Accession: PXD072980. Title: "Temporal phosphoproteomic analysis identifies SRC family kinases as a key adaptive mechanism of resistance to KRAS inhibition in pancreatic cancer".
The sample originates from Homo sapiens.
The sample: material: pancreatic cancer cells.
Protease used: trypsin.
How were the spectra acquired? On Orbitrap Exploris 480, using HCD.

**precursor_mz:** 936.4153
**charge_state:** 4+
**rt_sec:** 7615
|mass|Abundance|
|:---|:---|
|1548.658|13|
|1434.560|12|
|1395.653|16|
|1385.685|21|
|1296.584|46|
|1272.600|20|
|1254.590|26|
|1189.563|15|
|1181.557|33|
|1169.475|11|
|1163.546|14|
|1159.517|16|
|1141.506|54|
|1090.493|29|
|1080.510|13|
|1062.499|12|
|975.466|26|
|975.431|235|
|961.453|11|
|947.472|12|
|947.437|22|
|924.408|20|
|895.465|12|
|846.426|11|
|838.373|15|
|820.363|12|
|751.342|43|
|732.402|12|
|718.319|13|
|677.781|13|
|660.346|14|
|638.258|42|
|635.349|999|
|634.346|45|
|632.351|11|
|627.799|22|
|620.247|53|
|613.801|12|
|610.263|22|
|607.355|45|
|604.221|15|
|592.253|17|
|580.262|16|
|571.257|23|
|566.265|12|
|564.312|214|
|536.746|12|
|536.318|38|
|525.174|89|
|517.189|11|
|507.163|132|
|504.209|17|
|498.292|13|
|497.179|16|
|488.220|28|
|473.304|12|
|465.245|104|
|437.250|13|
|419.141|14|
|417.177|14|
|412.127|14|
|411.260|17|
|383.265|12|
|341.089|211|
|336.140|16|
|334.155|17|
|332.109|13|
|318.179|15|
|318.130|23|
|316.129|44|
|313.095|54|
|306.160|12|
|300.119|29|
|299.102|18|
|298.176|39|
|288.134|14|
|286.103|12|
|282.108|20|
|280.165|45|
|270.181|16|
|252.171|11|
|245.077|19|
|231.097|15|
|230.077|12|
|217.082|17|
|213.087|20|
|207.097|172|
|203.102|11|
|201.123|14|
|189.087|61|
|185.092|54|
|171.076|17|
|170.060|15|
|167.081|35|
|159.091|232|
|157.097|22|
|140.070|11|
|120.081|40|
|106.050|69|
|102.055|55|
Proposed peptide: [TMTpro]-C[Carbamidomethyl]VAPY[Phospho]PSLLSSEDNADDEVDTRPASFWETS
Reliability: 99%
Modifications: a TMTpro tag on the N-terminus, carbamidomethylation on C1 and phosphorylation on Y5 | Calculated mass: 3741.6354 Da | Precursor mass error: -0.9 ppm | From protein: Hepatocyte growth factor receptor (MET, P08581) | Protein positions: 1361-1390 | Observed mass: 3741.632 Da | Residues whose order the peaks leave open: P6-S7, S10-D16, D17-E18, P23-W27
Explained peaks: y_1 = 106.050; y_2 = 207.097; y_3 = 336.140; y_8 = 924.408; y_9 = 1080.510; y_10 = 1181.557; y_11 = 1296.584; y_12 = 1395.653; y_14++ = 820.363; b_1 = 465.245; b_2 = 564.312; b_3 = 635.349; b_4 = 732.402; b_5 = 975.431; b_7 = 1159.517; b_8 = 1272.600; b_9 = 1385.685; y_2-H2O = 189.087; y_3-H2O = 318.130; y_4-H2O = 504.209; y_9-H2O = 1062.499; y_10-H2O = 1163.546; b_7-H2O = 1141.506; b_8-H2O = 1254.590; a_1 = 437.250; a_2 = 536.318; a_3 = 607.355; a_5 = 947.437; internal PS-CO = 157.097; internal PS-H2O = 167.081; internal PS = 185.092; internal SL = 201.123; internal ET-CO = 203.102; internal ET-H2O = 213.087; internal SE = 217.082; internal DN = 230.077; internal ET = 231.097; internal ED = 245.077; internal PSL-H2O = 280.165; internal WE-CO = 288.134; internal PSL = 298.176; internal FW-CO = 306.160; internal PY[Phospho]-CO = 313.095; internal WE = 316.129; internal SED = 332.109; internal FW = 334.155; internal PY[Phospho] = 341.089; internal PSLL = 411.260; internal APY[Phospho] = 412.127; internal WET = 417.177; internal SSED = 419.141; internal PSLLS = 498.292; internal PY[Phospho]PS = 525.174; internal PY[Phospho]PSL = 638.258; internal PASFWE = 718.319; internal PY[Phospho]PSLL = 751.342; E immonium = 102.055; F immonium = 120.081; W immonium = 159.091